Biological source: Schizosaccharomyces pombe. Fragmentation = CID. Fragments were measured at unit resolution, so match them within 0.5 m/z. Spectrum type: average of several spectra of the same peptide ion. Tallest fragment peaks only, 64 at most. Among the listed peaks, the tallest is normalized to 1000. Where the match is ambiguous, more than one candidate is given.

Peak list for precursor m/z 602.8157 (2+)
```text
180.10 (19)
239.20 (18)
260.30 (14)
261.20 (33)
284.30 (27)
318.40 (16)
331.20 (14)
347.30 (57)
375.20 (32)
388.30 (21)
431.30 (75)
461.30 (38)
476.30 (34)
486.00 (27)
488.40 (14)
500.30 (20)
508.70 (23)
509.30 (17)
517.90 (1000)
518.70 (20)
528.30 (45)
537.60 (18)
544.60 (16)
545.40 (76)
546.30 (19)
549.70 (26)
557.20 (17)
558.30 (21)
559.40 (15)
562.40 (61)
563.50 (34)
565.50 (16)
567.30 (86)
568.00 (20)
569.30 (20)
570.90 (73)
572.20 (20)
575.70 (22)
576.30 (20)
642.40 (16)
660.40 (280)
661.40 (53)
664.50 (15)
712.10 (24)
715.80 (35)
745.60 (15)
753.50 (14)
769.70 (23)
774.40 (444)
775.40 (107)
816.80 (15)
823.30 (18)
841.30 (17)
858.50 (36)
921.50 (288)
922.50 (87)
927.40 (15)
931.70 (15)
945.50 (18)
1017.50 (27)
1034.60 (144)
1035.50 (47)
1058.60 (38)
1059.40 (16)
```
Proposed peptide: AVIM(ox)NPSESLK, high
Modified residues: oxidation on M4 | Theoretical neutral mass: 1203.6169 Da | Share of listed intensity explained: 75% | Protein: Uncharacterized alpha-1,2-galactosyltransferase C8D2.17 (pi048, O13640) | Location: 151-161 | Taxon: Schizosaccharomyces pombe
Interpreted peaks:
y9^2: 517.90
y7: 774.40
y8: 921.50
y6: 660.40
y9: 1034.60
y7 iso1: 775.40
y8 iso1: 922.50
y10^2: 567.30
b4: 431.30
y3: 347.30
y6 iso1: 661.40
y9 iso1: 1035.50
b5-NH3: 528.30
y8^2: 461.30
b10: 1058.60
b8: 858.50
y4: 476.30
b3: 284.30
y9-NH3: 1017.50
b9: 945.50
b10 iso1: 1059.40
y2: 260.30